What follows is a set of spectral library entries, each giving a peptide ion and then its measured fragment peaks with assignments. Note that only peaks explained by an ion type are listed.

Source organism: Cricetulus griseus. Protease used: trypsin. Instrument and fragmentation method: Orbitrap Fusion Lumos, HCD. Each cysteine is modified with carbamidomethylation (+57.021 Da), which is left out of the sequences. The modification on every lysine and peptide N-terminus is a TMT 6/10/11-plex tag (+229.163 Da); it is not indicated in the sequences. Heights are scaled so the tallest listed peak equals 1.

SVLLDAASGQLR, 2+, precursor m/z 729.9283
158.093 / 0.078 y1-NH3
159.077 / 0.027 int. AS
175.119 / 0.312 y1
186.087 / 0.030 int. GQ
229.119 / 0.028 int. LD
230.170 / 0.704 intact tag
271.177 / 0.105 y2-NH3
273.120 / 0.059 int. SGQ
288.203 / 0.051 y2
289.208 / 0.147 a1
300.156 / 0.025 int. LDA
317.203 / 0.391 b1
342.203 / 0.022 int. LLD
344.157 / 0.018 int. ASGQ
388.277 / 0.176 a2
398.261 / 0.038 b2-H2O
416.271 / 0.365 b2
456.257 / 0.030 y4-NH3
473.284 / 0.045 y4
501.361 / 0.066 a3
529.356 / 0.382 b3
543.289 / 0.032 y5-NH3
560.316 / 0.044 y5
614.326 / 0.027 y6-NH3
614.444 / 0.024 a4
631.353 / 0.064 y6
642.439 / 0.184 b4
684.380 / 0.033 y7-H2O
685.364 / 0.033 y7-NH3
702.390 / 1.000 y7
720.923 / 0.095 parent-H2O²⁺
757.466 / 0.678 b5
800.390 / 0.039 y8-NH3
817.417 / 0.235 y8
828.504 / 0.290 b6
871.543 / 0.025 a7
899.541 / 0.202 b7
930.501 / 0.261 y9
968.562 / 0.043 b8-H2O
986.573 / 0.072 b8
1025.582 / 0.058 b9-H2O
1043.587 / 0.364 b9
1142.653 / 0.196 y11
1171.653 / 0.088 b10
Match confidence: very high

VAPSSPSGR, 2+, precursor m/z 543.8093
158.092 / 0.072 y1-NH3
175.119 / 0.255 y1
230.170 / 1.000 intact tag
301.244 / 0.421 a1
329.239 / 0.507 b1
372.281 / 0.086 a2
399.199 / 0.226 y4-NH3
400.276 / 0.394 b2
416.225 / 0.131 y4
503.257 / 0.084 y5
534.805 / 0.126 parent-H2O²⁺
584.361 / 0.163 b4
643.399 / 0.167 a5
653.381 / 0.188 b5-H2O
670.316 / 0.082 y7-NH3
671.393 / 0.518 b5
687.342 / 0.485 y7
740.369 / 0.098 y8-H2O
758.380 / 0.542 y8
855.478 / 0.083 b7
Match confidence: very high

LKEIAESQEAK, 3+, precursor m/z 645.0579
230.170 / 1.000 intact tag
315.260 / 0.045 a1
343.255 / 0.051 b1
350.760 / 0.032 b2²⁺
376.277 / 0.334 y1
415.281 / 0.298 b3²⁺
447.313 / 0.186 y2
471.823 / 0.144 b4²⁺
507.342 / 0.137 b5²⁺
571.864 / 0.185 b6²⁺
576.356 / 0.132 y3
615.380 / 0.081 b7²⁺
639.054 / 0.058 parent-H2O³⁺
639.384 / 0.085 parent-NH3³⁺
670.404 / 0.031 b8-H2O²⁺
679.409 / 0.075 b8²⁺
687.387 / 0.039 y4-NH3
704.414 / 0.047 y4
743.930 / 0.092 b9²⁺
779.449 / 0.036 b10²⁺
791.447 / 0.142 y5
795.959 / 0.041 y10²⁺
829.555 / 0.061 b3
920.489 / 0.074 y6
942.639 / 0.036 b4
991.527 / 0.111 y7
1013.676 / 0.044 b5
1104.610 / 0.040 y8
1142.720 / 0.056 b6
Match confidence: very high

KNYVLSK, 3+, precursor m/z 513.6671
136.076 / 0.055 immonium Y
230.170 / 1.000 intact tag
294.218 / 0.055 b1²⁺
351.240 / 0.142 b2²⁺
376.276 / 0.296 y1
432.770 / 0.291 b3²⁺
463.307 / 0.209 y2
482.305 / 0.236 b4²⁺
538.845 / 0.082 b5²⁺
576.391 / 0.275 y3
582.363 / 0.041 b6²⁺
675.460 / 0.114 y4
701.468 / 0.042 b2
838.526 / 0.039 y5
864.536 / 0.074 b3
952.563 / 0.103 y6
963.597 / 0.048 b4
1076.683 / 0.038 b5
Match confidence: very high

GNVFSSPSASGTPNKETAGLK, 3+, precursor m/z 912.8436
120.081 / 0.052 immonium F
185.092 / 0.045 int. SP
214.119 / 0.031 int. NV
230.170 / 1.000 intact tag
238.119 / 0.042 int. PSA-H2O
256.130 / 0.038 int. PSA
259.197 / 0.061 a1
287.192 / 0.174 b1
373.241 / 0.163 a2
376.277 / 0.326 y1
401.235 / 0.609 b2
472.308 / 0.521 a3
489.360 / 0.069 y2
500.304 / 0.564 b3
546.382 / 0.268 y3
569.362 / 0.034 int. PNK
602.887 / 0.063 y7²⁺
617.419 / 0.192 y4
619.377 / 0.199 a4
647.372 / 0.521 b4
670.410 / 0.030 int. TPNK
698.404 / 0.084 int. PNKE
706.410 / 0.129 a5
708.436 / 0.429 y9²⁺
716.394 / 0.112 b5-H2O
718.467 / 0.279 y5
734.404 / 0.458 b5
758.959 / 0.038 y10²⁺
787.470 / 0.074 y11²⁺
793.441 / 0.247 a6
799.453 / 0.048 int. PNKET
803.425 / 0.216 b6-H2O
821.436 / 0.425 b6
829.500 / 0.049 y6-H2O
830.986 / 0.053 y12²⁺
847.509 / 0.181 y6
866.504 / 0.042 y13²⁺
870.488 / 0.049 int. PNKETA
906.840 / 0.042 parent-H2O³⁺
907.172 / 0.086 parent-NH3³⁺
945.512 / 0.043 b15²⁺
958.547 / 0.130 y15²⁺
977.527 / 0.045 a8
1002.064 / 0.053 y16²⁺
1005.520 / 0.111 b8
1010.032 / 0.048 b16²⁺
1045.577 / 0.037 y17²⁺
1048.563 / 0.055 a9
1060.558 / 0.044 b17²⁺
1076.558 / 0.092 b9
1096.073 / 0.030 b18²⁺
1110.108 / 0.031 y18-H2O²⁺
1119.112 / 0.047 y18²⁺
1124.588 / 0.036 b19²⁺
1163.589 / 0.099 b10
1204.766 / 0.065 y7
1220.612 / 0.099 b11
1293.665 / 0.080 a12
1303.650 / 0.040 b12-H2O
1318.808 / 0.047 y8
1321.659 / 0.143 b12
1415.862 / 0.221 y9
1573.925 / 0.036 y11
1660.964 / 0.044 y12
1916.083 / 0.044 y15
Match confidence: very high

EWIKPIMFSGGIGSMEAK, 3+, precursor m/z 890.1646
120.081 / 0.084 immonium F
159.092 / 0.044 immonium W
183.149 / 0.040 int. PI-CO
211.144 / 0.041 int. PI
230.170 / 1.000 intact tag
331.219 / 0.116 a1
359.214 / 0.320 b1
376.277 / 0.355 y1
447.313 / 0.280 y2
508.322 / 0.386 b4²⁺
517.298 / 0.074 a2
545.293 / 0.315 b2
556.849 / 0.073 b5²⁺
558.346 / 0.023 y3-H2O
576.356 / 0.158 y3
613.390 / 0.260 b6²⁺
630.382 / 0.069 a3
657.430 / 0.033 int. WIK
658.377 / 0.223 b3
678.910 / 0.186 b7²⁺
699.442 / 0.025 int. KPIM
707.397 / 0.101 y4
752.444 / 0.068 b8²⁺
786.957 / 0.019 b9-H2O²⁺
794.428 / 0.100 y5
795.960 / 0.050 b9²⁺
824.470 / 0.062 b10²⁺
851.450 / 0.338 y6
852.982 / 0.179 b11²⁺
909.526 / 0.026 b12²⁺
938.036 / 0.033 b13²⁺
964.534 / 0.055 y7
981.550 / 0.025 b14²⁺
987.640 / 0.054 a4
1006.059 / 0.036 y15²⁺
1015.635 / 0.179 b4
1021.556 / 0.072 y8
1078.577 / 0.134 y9
1147.608 / 0.020 y10-H2O
1165.609 / 0.153 y10
1197.776 / 0.029 a6
1225.773 / 0.036 b6
1294.670 / 0.021 y11-H2O
1312.677 / 0.111 y11
1356.813 / 0.024 b7
1443.718 / 0.057 y12
1653.855 / 0.118 y14
Match confidence: very high